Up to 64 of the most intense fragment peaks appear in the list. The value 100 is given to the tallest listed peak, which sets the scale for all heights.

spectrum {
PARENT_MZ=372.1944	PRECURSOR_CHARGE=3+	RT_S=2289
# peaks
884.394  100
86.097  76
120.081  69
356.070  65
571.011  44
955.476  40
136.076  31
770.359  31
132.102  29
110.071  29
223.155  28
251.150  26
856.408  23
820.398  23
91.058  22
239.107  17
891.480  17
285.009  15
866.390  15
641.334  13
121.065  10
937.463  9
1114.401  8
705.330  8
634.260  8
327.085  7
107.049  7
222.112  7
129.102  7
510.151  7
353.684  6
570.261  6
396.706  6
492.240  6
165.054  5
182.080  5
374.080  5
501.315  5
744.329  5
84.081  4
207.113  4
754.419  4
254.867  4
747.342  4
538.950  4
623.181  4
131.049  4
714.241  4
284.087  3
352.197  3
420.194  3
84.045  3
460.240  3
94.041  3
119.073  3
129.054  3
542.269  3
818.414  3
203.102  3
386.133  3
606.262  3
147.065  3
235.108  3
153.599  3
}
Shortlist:
#1 HIM(ox)SERNVL 95%
PTMs: oxidation on M3
Mass error: +1.2 ppm
Interpreted peaks: 84.05 is E-18 immonium; 86.10 is L/I immonium; 110.07 is H immonium; 132.10 is y1; 223.16 is a2; 251.15 is b2; 492.24 is b8^2; 501.32 is y4; 770.36 is b6; 856.41 is a7; 866.39 is b7-18; 884.39 is b7

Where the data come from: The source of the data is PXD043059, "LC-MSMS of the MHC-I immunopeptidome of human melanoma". The biological source of the sample is Homo sapiens. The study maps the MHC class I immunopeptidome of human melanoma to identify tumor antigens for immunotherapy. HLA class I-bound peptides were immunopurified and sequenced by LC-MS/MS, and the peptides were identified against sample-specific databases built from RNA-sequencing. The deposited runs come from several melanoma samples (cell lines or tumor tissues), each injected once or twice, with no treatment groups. Experimental condition: extract: MHC class I immunoprecipitated peptides. Digestion protocol: none (no protease). Acquisition instrument: orbitrap.